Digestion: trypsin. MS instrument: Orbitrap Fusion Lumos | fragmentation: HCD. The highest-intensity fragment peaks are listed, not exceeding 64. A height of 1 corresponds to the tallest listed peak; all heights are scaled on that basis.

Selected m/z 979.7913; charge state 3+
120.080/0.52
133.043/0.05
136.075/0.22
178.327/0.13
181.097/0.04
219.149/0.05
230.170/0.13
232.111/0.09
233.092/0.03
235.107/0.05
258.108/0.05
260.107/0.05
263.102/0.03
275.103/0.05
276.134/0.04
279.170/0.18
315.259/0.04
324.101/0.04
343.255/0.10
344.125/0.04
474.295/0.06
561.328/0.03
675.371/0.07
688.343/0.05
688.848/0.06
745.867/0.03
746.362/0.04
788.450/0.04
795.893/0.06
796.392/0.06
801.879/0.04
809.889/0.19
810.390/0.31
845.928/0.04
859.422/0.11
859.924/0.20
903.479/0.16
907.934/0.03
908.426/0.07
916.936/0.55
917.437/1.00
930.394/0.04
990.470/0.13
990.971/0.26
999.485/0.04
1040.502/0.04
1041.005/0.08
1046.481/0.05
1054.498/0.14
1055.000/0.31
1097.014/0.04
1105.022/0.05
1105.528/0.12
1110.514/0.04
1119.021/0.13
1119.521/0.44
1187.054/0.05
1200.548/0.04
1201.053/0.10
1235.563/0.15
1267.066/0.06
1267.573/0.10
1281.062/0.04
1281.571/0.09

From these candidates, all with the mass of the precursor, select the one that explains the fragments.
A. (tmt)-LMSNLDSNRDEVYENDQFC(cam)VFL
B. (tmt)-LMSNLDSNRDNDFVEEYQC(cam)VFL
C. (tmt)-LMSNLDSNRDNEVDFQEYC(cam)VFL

C: (tmt)-LMSNLDSNRDNEVDFQEYC(cam)VFL. Compare the matched b and y ions: 9 for A, 11 for B and 15 for C.

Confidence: very strong, 99%
Assignments:
917.437: b14++ iso1
916.936: b14++
120.080: immonium F
810.390: b12++ iso1
1055.000: b16++ iso1
990.971: b15++ iso1
136.075: immonium Y
859.924: b13++ iso1
809.889: b12++
279.170: y2
903.479: b6
1054.498: b16++
990.470: b15++
230.170: cleaved tag
1119.021: b17++
859.422: b13++
343.255: b1
1201.053: b18++ iso1
908.426: b14-NH3++
675.371: b4
688.848: b10++ iso1
474.295: b2
133.043: immonium C(cam)
688.343: b10++
315.259: a1
1110.514: b17-NH3++
1200.548: b18++
788.450: b5
907.934: b14-H2O++
561.328: b3